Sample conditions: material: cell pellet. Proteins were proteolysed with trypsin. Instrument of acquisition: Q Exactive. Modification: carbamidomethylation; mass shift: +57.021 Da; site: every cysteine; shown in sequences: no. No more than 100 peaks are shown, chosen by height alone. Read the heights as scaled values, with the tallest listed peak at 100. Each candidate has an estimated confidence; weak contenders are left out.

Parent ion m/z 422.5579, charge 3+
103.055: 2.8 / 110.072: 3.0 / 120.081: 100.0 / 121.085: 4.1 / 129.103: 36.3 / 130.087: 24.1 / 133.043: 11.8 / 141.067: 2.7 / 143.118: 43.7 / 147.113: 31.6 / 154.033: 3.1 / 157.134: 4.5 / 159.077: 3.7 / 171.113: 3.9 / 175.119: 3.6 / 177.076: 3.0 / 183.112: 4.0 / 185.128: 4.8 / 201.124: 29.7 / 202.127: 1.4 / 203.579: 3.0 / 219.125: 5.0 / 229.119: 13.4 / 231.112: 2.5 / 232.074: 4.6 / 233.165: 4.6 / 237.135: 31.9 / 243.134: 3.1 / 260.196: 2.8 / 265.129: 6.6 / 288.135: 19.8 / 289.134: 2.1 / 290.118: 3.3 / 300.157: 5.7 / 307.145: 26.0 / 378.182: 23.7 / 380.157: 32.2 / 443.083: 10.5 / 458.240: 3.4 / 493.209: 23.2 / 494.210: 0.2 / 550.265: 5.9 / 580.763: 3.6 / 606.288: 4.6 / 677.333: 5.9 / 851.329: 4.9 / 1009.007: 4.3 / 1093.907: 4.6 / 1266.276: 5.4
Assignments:
* 147.113 = y1 +K
* 307.145 = y2 +C
* 378.182 = y3 +A
* 493.209 = y4 +D
* 606.288 = y5 +L
* 677.333 = y6 +A
* 171.113 = b2 +GI
* 129.103 = y1-H2O
* 130.087 = y1-NH3
* 289.134 = y2-H2O
* 290.118 = y2-NH3
* 458.240 = b5-H2O
* 143.118 = a2
* 141.067 = int. GT-H2O
* 157.134 = int. IA-CO
* 159.077 = int. GT
* 185.128 = int. IA
* 201.124 = int. LD-CO
* 229.119 = int. LD
* 232.074 = int. AC
* 300.157 = int. ALD
* 120.081 = immonium F
* 133.043 = immonium C(cam)
* 121.085 = immonium F 13C
* 202.127 = int. LD-CO 13C
* 494.210 = y4 13C
Best match: GIGTFIALDACK (99%)
PTMs: only the fixed ones | Monoisotopic mass: 1264.6486 Da | Precursor error: +2.6 ppm | Matched intensity: 71% | Backbone bonds with an ion: 7 of 11 | Neutral mass: 1264.652 Da